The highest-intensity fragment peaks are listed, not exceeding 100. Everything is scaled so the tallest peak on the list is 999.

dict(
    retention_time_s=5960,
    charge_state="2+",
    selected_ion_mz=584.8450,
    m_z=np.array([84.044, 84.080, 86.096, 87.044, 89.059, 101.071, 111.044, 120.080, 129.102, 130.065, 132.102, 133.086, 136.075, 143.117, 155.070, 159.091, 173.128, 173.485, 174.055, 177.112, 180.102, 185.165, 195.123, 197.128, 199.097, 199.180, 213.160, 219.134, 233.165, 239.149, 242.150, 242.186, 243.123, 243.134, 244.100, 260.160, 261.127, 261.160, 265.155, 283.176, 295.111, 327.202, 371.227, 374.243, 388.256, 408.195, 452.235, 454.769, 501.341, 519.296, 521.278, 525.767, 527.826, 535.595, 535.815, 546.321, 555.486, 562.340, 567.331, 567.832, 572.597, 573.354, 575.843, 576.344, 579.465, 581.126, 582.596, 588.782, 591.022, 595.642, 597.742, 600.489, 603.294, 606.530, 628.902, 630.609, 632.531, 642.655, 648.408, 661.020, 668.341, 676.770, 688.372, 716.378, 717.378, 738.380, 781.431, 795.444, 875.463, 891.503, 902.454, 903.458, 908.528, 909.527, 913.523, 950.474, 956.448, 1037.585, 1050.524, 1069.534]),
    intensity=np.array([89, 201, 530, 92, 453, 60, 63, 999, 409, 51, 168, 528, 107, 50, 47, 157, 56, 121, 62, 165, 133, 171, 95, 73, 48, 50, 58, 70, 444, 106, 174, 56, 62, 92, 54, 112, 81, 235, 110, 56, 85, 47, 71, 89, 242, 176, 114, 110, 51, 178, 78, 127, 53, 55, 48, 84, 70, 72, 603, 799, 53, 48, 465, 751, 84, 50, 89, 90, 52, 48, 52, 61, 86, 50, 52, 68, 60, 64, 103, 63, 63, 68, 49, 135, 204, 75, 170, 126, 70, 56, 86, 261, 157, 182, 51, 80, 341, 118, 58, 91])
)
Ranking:
1) FLLM(ox)FIKQL 0.99
Modifications: oxidation on M4
Elemental formula: C58H93N11O12S
Theoretical neutral mass: 1167.6726 Da
Mass error: +2.4 ppm
Matched intensity: 37%
Neutral mass: 1167.675 Da
Order not shown by the fragments: F1-L2
Peaks accounted for:
  132.102 y1
  260.160 y2
  388.256 y3
  501.341 y4
  648.408 y5
  795.444 y6
  908.528 y7
  454.769 y7 2+
  261.160 b2
  374.243 b3
  521.278 b4
  668.341 b5
  781.431 b6
  909.527 b7
  1037.585 b8
  519.296 b8 2+
  242.150 y2-H2O
  243.134 y2-NH3
  371.227 y3-NH3
  233.165 a2
  575.843 parent-H2O 2+
  408.195 int(LM(ox)F)
  84.044 Q-NH3 immonium
  84.080 K-NH3 immonium
  86.096 L/I immonium
  101.071 Q immonium
  120.080 F immonium

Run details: This one is from Homo sapiens. Conditions of this sample: run type: fraction series; strain: SK-N-MC expressing HLA-A*02:01; material: cells; health: Ewing sarcoma; treatment: interferon gamma; dose: 100 IU/mL; time: 24 h; extract: HLA class I peptides (bb7.2 immunoprecipitation); fraction: 4. Prep note: protease digestion skipped. Note that the data were acquired on Orbitrap Fusion with HCD fragmentation.